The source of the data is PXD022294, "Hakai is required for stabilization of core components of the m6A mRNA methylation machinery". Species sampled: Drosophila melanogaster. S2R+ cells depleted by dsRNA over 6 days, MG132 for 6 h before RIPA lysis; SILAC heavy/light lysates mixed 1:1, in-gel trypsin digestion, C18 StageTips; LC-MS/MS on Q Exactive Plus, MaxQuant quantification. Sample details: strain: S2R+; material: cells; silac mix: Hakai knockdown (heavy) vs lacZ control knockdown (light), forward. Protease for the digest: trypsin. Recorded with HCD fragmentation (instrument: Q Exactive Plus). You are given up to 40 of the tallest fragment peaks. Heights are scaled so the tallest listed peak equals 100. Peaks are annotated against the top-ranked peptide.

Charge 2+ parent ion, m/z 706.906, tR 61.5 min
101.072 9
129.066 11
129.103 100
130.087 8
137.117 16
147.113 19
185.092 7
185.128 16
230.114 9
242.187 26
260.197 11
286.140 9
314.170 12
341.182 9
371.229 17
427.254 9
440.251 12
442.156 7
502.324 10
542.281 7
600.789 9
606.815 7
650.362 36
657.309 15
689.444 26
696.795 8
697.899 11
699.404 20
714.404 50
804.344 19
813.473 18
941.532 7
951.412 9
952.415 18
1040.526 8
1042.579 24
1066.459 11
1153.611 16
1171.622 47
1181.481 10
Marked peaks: {"y1": 147.11, "y2": 260.20, "y4": 502.32, "y6": 714.40, "y7": 813.47, "y8": 941.53, "y9": 1042.58, "y10": 1171.62, "y11^2": 650.36, "b2": 242.19, "b3": 371.23, "b6": 699.40, "b9": 1040.53, "b10": 1153.61, "y1-H2O": 129.10, "y1-NH3": 130.09, "parent-H2O^2": 697.90, "int. TQ": 230.11, "immonium Q": 101.07}
Interpretation: IKETQVPDEIIK, probability 0.99
Formula: C63H109N15O21; Intensity explained: 64%; Cleavages seen: 10 of 11; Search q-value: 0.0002; Protein: Nuclear pore complex protein Nup58 (Nup58, Q9VDV3); Position in protein: 309-320; Organism: Drosophila melanogaster; Neutral mass: 1411.797 Da; Residues the ladder does not order: P7-D8